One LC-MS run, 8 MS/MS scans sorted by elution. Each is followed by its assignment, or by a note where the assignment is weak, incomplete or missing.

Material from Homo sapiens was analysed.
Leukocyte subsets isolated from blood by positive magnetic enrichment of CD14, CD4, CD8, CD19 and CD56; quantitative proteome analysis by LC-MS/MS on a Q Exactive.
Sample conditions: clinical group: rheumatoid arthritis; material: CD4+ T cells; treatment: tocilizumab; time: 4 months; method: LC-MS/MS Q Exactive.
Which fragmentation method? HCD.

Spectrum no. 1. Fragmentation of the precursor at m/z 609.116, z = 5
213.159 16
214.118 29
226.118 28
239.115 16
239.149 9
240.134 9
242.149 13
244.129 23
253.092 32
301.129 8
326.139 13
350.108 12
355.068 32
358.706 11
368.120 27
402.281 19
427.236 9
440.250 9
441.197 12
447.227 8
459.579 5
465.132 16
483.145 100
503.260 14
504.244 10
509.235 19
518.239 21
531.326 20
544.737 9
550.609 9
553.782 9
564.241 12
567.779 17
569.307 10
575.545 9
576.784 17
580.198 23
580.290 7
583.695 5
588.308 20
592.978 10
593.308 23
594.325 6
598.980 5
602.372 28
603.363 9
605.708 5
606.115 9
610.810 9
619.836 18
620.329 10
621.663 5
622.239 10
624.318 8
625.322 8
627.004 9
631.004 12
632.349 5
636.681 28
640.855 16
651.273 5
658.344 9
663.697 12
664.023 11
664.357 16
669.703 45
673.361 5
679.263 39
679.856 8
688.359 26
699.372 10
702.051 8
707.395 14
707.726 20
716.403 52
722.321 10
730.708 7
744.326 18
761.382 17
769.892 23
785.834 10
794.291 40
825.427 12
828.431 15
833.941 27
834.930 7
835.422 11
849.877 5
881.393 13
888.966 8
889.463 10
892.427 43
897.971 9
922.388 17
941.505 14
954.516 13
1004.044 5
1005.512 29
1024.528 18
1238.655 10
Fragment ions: 402.281 y3 | 531.326 y4 | 602.372 y5 | 716.403 y6 | 358.706 y6++ | 427.236 y7++ | 1024.528 y9 | 569.307 y10++ | 1238.655 y11 | 619.836 y11++ | 769.892 y13++ | 897.971 y15++ | 598.980 y15+++ | 954.516 y16++ | 636.681 y16+++ | 1004.044 y17++ | 669.703 y17+++ | 707.395 y18+++ | 368.120 b3 | 483.145 b4 | 580.198 b5 | 679.263 b6 | 794.291 b7 | 922.388 b8 | 518.239 b9++ | 567.779 b10++ | 624.318 b11++ | 688.359 b12++ | 833.941 b14++ | 673.361 b17+++ | 699.372 y6-NH3 | 447.227 y8-NH3++ | 679.856 y12-NH3++ | 761.382 y13-NH3++ | 888.966 y15-H2O++ | 889.463 y15-NH3++ | 350.108 b3-H2O | 465.132 b4-H2O | 509.235 b9-H2O++ | 825.427 b14-NH3++ | 651.273 a6 | 605.708 parent-NH3^5 | 213.159 int(IV) | 239.115 int(HT) | 242.149 int(LQ) | 244.129 int(DK) | 253.092 int(DH) | 301.129 int(YH) | 440.250 int(PVDK) | 707.726 y18+++ M+1
Rank 1: DDHDPVDKIVLQKYHTINGHNAEVRK - confident
Chemical formula: C132H209N41O42
Calculated monoisotopic mass: 3040.5479 Da

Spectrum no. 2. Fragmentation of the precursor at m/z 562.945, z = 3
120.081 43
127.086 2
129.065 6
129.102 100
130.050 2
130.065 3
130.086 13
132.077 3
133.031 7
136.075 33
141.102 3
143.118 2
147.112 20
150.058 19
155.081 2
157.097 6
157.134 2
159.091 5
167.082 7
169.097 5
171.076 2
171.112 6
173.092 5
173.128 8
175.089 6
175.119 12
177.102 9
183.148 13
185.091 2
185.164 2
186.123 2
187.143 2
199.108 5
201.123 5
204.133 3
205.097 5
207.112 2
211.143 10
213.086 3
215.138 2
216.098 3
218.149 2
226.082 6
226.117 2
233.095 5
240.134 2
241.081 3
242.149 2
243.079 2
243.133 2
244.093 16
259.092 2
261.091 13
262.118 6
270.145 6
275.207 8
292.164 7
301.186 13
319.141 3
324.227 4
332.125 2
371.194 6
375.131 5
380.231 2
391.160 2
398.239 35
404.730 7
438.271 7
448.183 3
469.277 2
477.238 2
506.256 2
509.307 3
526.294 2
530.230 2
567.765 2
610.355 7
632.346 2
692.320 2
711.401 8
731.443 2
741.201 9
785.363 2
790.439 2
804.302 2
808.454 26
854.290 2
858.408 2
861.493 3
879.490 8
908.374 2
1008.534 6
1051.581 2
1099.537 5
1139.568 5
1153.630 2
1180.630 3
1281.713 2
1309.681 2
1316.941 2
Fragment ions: 147.112 y1 | 275.207 y2 | 438.271 y3 | 509.307 y4 | 610.355 y5 | 711.401 y6 | 808.454 y7 | 404.730 y7++ | 879.490 y8 | 1008.534 y9 | 1139.568 y10 | 157.097 b2 | 130.086 y1-NH3 | 790.439 y7-H2O | 785.363 y14-NH3++ | 129.102 a2 | 141.102 int(AP-CO) | 155.081 int(TA-H2O) | 169.097 int(AP) | 171.112 int(PT-CO) | 173.092 int(TA) | 177.102 int(GF-CO) | 199.108 int(PT) | 205.097 int(GF) | 216.098 int(NE-CO) | 226.082 int(NE-H2O) | 233.095 int(EM-CO) | 243.079 int(EM-H2O) | 244.093 int(NE) | 261.091 int(EM) | 262.118 int(FN) | 270.145 int(APT) | 292.164 int(YK) | 319.141 int(GFN) | 332.125 int(MEA) | 371.194 int(APTT) | 375.131 int(NEM) | 391.160 int(FNE) | 448.183 int(GFNE) | 120.081 F immonium | 136.075 Y immonium
Rank 1: VGFNEMEAPTTAYKK with an M+1 precursor - fairly confident
Chemical formula: C75H116N18O24S
Calculated monoisotopic mass: 1684.8131 Da

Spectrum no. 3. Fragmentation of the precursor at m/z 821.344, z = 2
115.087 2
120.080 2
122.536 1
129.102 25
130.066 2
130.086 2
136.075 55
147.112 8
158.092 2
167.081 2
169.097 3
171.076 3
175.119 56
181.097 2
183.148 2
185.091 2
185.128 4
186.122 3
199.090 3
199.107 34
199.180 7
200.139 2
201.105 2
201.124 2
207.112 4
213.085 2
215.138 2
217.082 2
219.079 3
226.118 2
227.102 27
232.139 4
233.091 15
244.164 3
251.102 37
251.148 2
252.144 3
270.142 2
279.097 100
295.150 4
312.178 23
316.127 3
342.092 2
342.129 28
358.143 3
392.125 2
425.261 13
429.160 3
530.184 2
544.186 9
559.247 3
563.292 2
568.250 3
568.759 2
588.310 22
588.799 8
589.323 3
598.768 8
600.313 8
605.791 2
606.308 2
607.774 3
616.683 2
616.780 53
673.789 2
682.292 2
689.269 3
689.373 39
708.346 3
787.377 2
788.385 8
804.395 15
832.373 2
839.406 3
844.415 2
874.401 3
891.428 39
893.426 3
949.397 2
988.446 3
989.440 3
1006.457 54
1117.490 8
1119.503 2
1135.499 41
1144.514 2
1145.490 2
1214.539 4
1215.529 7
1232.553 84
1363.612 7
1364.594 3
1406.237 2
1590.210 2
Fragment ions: 175.119 y1 | 312.178 y2 | 425.261 y3 | 689.373 y5 | 804.395 y6 | 891.428 y7 | 1006.457 y8 | 1135.499 y9 | 568.250 y9++ | 1232.553 y10 | 616.780 y10++ | 682.292 y11++ | 279.097 b2 | 158.092 y1-NH3 | 295.150 y2-NH3 | 787.377 y6-NH3 | 874.401 y7-NH3 | 988.446 y8-H2O | 989.440 y8-NH3 | 1117.490 y9-H2O | 559.247 y9-H2O++ | 1214.539 y10-H2O | 1215.529 y10-NH3 | 607.774 y10-H2O++ | 673.789 y11-NH3++ | 392.125 b3-H2O | 251.102 a2 | 199.107 int(PE-CO) | 217.082 int(DT) | 227.102 int(PE) | 251.148 int(LH) | 342.129 int(PED) | 358.143 int(MPE) | 429.160 int(PEDS) | 544.186 int(PEDSD) | 136.075 Y immonium
Rank 1: YDMPEDSDTYLHR - confident
Chemical formula: C70H100N18O26S
Calculated monoisotopic mass: 1640.6777 Da

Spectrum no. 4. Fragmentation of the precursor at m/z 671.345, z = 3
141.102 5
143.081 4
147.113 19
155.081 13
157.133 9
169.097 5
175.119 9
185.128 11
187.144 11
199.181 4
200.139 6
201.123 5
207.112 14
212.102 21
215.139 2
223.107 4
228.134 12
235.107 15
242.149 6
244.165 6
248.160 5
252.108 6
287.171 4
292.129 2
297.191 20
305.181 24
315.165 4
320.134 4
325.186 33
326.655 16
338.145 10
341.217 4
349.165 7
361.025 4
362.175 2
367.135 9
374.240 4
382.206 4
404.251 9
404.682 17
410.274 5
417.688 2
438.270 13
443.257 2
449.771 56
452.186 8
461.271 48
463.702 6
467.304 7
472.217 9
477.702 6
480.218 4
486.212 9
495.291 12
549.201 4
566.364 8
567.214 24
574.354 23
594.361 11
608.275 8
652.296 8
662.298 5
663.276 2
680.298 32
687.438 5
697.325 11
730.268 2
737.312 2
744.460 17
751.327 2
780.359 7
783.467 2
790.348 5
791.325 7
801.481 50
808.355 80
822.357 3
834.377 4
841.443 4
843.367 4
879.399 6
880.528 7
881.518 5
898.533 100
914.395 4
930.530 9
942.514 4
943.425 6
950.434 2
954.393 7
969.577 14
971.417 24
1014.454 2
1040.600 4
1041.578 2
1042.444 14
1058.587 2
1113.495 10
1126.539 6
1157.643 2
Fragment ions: 147.113 y1 | 248.160 y2 | 305.181 y3 | 404.251 y4 | 461.271 y5 | 574.354 y6 | 687.438 y7 | 744.460 y8 | 801.481 y9 | 898.533 y10 | 449.771 y10++ | 969.577 y11 | 1040.600 y12 | 338.145 b3 | 452.186 b4 | 567.214 b5 | 680.298 b6 | 808.355 b7 | 404.682 b7++ | 971.417 b8 | 486.212 b8++ | 1113.495 b10 | 287.171 y3-H2O | 443.257 y5-H2O | 783.467 y9-H2O | 880.528 y10-H2O | 320.134 b3-H2O | 549.201 b5-H2O | 663.276 b6-NH3 | 790.348 b7-H2O | 791.325 b7-NH3 | 954.393 b8-NH3 | 477.702 b8-NH3++ | 780.359 a7 | 943.425 a8 | 141.102 int(AP-CO) | 143.081 int(AA) | 155.081 int(PG) | 169.097 int(AP) | 207.112 int(YA-CO) | 212.102 int(PGG) | 228.134 int(GGL) | 235.107 int(YA) | 242.149 int(LQ) | 252.108 int(HN) | 292.129 int(QY) | 315.165 int(GVGT) | 325.186 int(PGGL) | 341.217 int(GGLI) | 367.135 int(HND) | 438.270 int(PGGLI) | 480.218 int(HNDL) | 495.291 int(PGGLIG)
Rank 1: AEHNDLQYAAPGGLIGVGTK with an M+1 precursor - fairly confident
Chemical formula: C88H139N25O29
Calculated monoisotopic mass: 2010.0171 Da

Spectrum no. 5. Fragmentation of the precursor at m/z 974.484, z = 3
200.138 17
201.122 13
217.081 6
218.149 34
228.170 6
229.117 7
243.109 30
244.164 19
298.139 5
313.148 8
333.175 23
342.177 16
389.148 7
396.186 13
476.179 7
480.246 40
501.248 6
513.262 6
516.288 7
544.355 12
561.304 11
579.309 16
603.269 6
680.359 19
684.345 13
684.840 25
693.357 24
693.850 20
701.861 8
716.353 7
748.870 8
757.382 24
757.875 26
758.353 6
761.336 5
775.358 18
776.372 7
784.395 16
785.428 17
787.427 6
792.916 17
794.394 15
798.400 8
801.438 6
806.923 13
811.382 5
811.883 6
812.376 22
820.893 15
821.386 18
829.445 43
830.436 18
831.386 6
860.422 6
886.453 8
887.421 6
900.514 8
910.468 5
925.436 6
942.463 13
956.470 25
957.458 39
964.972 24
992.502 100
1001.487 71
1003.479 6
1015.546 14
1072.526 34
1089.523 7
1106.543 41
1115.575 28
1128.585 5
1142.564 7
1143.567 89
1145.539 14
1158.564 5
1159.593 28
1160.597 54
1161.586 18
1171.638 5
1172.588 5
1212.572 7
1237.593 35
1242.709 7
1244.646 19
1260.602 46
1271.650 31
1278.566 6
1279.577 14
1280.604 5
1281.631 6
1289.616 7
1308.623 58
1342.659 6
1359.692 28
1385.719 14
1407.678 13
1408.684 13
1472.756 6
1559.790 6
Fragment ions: 218.149 y2 | 333.175 y3 | 480.246 y4 | 579.309 y5 | 680.359 y6 | 794.394 y7 | 992.502 y9 | 1106.543 y10 | 1237.593 y11 | 1308.623 y12 | 1407.678 y13 | 1159.593 y22++ | 217.081 b2 | 603.269 b5 | 716.353 b6 | 829.445 b7 | 886.453 b8 | 1001.487 b9 | 501.248 b9++ | 1072.526 b10 | 1143.567 b11 | 1271.650 b12 | 1385.719 b13 | 693.357 b13++ | 757.382 b14++ | 806.923 b15++ | 964.972 b18++ | 200.138 y2-H2O | 201.122 y2-NH3 | 561.304 y5-H2O | 1089.523 y10-NH3 | 684.345 b13-H2O++ | 684.840 b13-NH3++ | 748.870 b14-NH3++ | 798.400 b15-NH3++ | 956.470 b18-NH3++ | 1212.572 b23-NH3++ | 801.438 a7 | 243.109 int(NQ) | 313.148 int(NPT) | 342.177 int(NQV) | 513.262 int(PTNTV) | 1408.684 y13 M+1
Rank 1: TDTERLIGDAAKNQVAMNPTNTVFDAK with an M+1 precursor - fairly confident
Chemical formula: C123H202N36O44S
Calculated monoisotopic mass: 2919.4396 Da

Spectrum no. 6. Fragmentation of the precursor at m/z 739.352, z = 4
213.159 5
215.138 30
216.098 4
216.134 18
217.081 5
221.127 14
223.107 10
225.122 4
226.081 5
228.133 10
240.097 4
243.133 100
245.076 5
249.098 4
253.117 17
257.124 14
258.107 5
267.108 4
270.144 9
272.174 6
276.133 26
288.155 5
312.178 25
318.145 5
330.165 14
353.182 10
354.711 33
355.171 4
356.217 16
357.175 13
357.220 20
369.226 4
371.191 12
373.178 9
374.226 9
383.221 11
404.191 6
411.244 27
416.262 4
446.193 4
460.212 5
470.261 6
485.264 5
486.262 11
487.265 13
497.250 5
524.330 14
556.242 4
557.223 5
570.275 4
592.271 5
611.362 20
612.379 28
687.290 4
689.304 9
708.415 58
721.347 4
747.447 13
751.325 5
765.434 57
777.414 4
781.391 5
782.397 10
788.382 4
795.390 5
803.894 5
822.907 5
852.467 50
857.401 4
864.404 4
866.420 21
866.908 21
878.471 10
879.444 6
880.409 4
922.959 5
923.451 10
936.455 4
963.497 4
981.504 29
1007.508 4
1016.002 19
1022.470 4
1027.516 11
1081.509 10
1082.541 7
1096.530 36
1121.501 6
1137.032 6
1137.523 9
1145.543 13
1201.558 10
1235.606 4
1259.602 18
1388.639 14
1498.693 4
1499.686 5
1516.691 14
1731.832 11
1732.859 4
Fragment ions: 312.178 y2 | 411.244 y3 | 524.330 y4 | 611.362 y5 | 708.415 y6 | 354.711 y6++ | 765.434 y7 | 383.221 y7++ | 852.467 y8 | 981.504 y9 | 1096.530 y10 | 1259.602 y11 | 1388.639 y12 | 1516.691 y13 | 822.907 y14++ | 1731.832 y15 | 866.420 y15++ | 922.959 y16++ | 1016.002 y17++ | 1081.509 y18++ | 721.347 y18+++ | 1145.543 y19++ | 288.155 b3 | 963.497 y9-H2O | 1498.693 y13-H2O | 1499.686 y13-NH3 | 857.401 y15-H2O++ | 1137.032 y19-NH3++ | 1201.558 y20-NH3++ | 270.144 b3-H2O | 371.191 b4-H2O | 213.159 int(IV) | 216.134 int(SK) | 217.081 int(ES) | 245.076 int(DE) | 258.107 int(Q[+0.9840]Q)
Rank 1: SLSTFQ[+0.9840]QMWISKQEYDESGPSIVHR - leaning; alternatively SLSTFQQ[+0.9840]MWISKQEYDESGPSIVHR - doubtful; alternatively SLSTFQQMWISKQEYDESGPSIVHR with an M+1 precursor - doubtful

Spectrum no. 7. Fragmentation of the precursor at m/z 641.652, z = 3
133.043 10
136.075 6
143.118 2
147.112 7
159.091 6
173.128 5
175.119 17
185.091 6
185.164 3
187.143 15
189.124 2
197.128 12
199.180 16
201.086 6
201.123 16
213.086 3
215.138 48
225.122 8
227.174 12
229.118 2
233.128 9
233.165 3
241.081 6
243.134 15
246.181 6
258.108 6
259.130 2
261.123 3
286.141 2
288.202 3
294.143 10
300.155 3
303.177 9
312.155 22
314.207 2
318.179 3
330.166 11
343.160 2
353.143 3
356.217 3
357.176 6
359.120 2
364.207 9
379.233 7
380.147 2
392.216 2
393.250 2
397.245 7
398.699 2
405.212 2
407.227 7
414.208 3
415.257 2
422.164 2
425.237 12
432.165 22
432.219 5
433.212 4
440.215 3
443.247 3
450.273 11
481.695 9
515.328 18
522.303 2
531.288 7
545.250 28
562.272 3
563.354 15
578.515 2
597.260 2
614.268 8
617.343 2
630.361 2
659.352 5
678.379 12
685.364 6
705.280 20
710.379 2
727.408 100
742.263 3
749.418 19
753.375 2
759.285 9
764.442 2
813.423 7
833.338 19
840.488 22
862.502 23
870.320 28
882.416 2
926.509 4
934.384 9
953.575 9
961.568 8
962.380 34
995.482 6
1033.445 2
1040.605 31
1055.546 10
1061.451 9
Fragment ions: 147.112 y1 | 246.181 y2 | 393.250 y3 | 197.128 y3++ | 450.273 y4 | 563.354 y5 | 678.379 y6 | 749.418 y7 | 862.502 y8 | 961.568 y9 | 432.165 b3 | 545.250 b4 | 705.280 b5 | 353.143 b5++ | 833.338 b6 | 962.380 b7 | 481.695 b7++ | 1061.451 b8 | 934.384 a7 | 286.141 int(DIG) | 300.155 int(LAD) | 318.179 int(IGF) | 357.176 int(QEV) | 133.043 C(cam) immonium
Rank 1: RC[+57.0215]DLC[+57.0215]QEVLADIGFVK - confident
Chemical formula: C82H135N23O26S2
Calculated monoisotopic mass: 1921.9390 Da

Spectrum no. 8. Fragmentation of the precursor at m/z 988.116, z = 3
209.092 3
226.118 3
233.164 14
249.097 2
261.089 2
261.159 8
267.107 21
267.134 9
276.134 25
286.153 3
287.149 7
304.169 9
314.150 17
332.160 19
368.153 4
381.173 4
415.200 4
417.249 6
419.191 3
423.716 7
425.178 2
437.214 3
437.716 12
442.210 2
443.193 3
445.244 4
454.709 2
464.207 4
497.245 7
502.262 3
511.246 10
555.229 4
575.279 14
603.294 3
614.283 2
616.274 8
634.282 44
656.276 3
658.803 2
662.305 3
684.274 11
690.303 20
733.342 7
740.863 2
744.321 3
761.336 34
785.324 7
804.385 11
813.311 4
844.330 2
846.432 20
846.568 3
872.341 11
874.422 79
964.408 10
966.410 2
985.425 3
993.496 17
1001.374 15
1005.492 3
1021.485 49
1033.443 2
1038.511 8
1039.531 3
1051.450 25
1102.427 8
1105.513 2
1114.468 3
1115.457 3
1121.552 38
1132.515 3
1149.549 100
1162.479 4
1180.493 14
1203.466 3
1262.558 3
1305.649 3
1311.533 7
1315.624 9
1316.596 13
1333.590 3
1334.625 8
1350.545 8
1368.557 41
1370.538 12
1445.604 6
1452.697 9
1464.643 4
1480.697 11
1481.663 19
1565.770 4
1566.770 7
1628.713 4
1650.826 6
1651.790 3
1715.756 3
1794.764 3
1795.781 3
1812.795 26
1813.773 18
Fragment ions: 267.134 y2 | 634.282 y5 | 804.385 y7 | 964.408 y8 | 1051.450 y9 | 1180.493 y10 | 1311.533 y11 | 656.276 y11++ | 1368.557 y12 | 1628.713 y14 | 1715.756 y15 | 1812.795 y16 | 464.207 b3 | 690.303 b5 | 761.336 b6 | 381.173 b6++ | 874.422 b7 | 437.716 b7++ | 1021.485 b8 | 511.246 b8++ | 1149.549 b9 | 575.279 b9++ | 1480.697 b12 | 740.863 b12++ | 1650.826 b14 | 616.274 y5-H2O | 1033.443 y9-H2O | 1162.479 y10-H2O | 1350.545 y12-H2O | 1794.764 y16-H2O | 287.149 b2-NH3 | 744.321 b6-NH3 | 1132.515 b9-NH3 | 1315.624 b11-H2O | 1316.596 b11-NH3 | 658.803 b11-NH3++ | 662.305 a5 | 733.342 a6 | 846.432 a7 | 993.496 a8 | 1121.552 a9 | 226.118 int(QP) | 233.164 int(LF-CO) | 249.097 int(HE-H2O) | 261.089 int(ME) | 261.159 int(LF) | 267.107 int(HE) | 276.134 int(FQ) | 314.150 int(PSF-H2O) | 332.160 int(PSF) | 437.214 int(GIHE) | 445.244 int(PSFL) | 502.262 int(PSFLG) | 1795.781 y16-H2O M+1
Rank 1: FRC[+57.0215]PEALFQPSFLGMESC[+57.0215]GIHETTF with an M+1 precursor - fairly confident
Chemical formula: C132H193N33O39S3
Calculated monoisotopic mass: 2960.3296 Da